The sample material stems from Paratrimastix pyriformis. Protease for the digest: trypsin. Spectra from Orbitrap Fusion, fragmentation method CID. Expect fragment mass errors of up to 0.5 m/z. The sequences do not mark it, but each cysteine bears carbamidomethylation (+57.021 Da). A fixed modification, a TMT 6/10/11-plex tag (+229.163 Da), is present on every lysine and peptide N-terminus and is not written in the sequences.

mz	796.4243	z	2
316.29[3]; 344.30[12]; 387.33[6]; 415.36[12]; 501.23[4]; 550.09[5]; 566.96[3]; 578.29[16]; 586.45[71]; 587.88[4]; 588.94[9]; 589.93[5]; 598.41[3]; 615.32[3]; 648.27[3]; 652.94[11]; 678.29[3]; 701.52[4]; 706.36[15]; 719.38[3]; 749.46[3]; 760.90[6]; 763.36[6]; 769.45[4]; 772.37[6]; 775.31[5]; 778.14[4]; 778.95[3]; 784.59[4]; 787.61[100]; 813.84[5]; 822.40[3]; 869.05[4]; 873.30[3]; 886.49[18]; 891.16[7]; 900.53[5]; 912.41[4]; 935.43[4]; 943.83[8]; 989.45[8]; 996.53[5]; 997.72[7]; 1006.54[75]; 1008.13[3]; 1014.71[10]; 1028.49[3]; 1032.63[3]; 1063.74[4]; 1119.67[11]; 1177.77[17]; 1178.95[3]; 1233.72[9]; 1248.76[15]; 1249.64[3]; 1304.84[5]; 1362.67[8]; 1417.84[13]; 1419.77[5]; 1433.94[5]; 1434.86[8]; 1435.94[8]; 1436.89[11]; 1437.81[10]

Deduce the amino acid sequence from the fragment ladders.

Neutral precursor mass: 1590.834 Da, from m/z 796.4243 at charge 2+.

Beginning at water plus a proton (19.018), read the y ions from the C-terminus:
y 586.45: +567.43 = a stretch of undetermined residues
y 701.52: +115.07 = D
y 886.49: +184.97 = possibly A + N, or G + Q
y 1014.71: +128.22 = Q
y 1177.77: +163.06 = Y
y 1248.76: +70.99 = A
From the last y ion up to MH+: 343.08 = N with the terminal +229.16

b-ion series, N-terminus onward, starting at 1.007 (a proton):
b1 344.30: +343.29 = N with the terminal +229.16
b2 415.36: +71.06 = A
b3 578.29: +162.93 = Y
b4 706.36: +128.07 = Q
b5 763.36: +57.00 = G
b7 1006.54: +243.18 = possibly D + Q, or E + N, or G + W, or R + S
b8 1119.67: +113.13 = L/I
b9 1233.72: +114.05 = N
b10 1304.84: +71.12 = A
b11 1417.84: +113.00 = L/I
Last b ion to MH+ minus water: 155.99 = R

b 763.36 plus y 701.52 differs from the neutral mass plus two protons by 127.97 = Q

The match is the peptide NAYQGQDINALR. Its calculated mass is 1590.832 Da. Caveat: nothing in these steps tells L from I.

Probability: 0.99
Peak annotations: 586.45 (y5) | 701.52 (y6) | 886.49 (y8) | 1014.71 (y9) | 1177.77 (y10) | 1248.76 (y11) | 344.30 (b1) | 415.36 (b2) | 578.29 (b3) | 706.36 (b4) | 763.36 (b5) | 1006.54 (b7) | 1119.67 (b8) | 1233.72 (b9) | 1304.84 (b10) | 1417.84 (b11) | 996.53 (y9-H2O) | 989.45 (b7-NH3) | 316.29 (a1) | 387.33 (a2) | 787.61 (precursor-H2O 2+) | 1178.95 (y10 isotope) | 1249.64 (y11 isotope)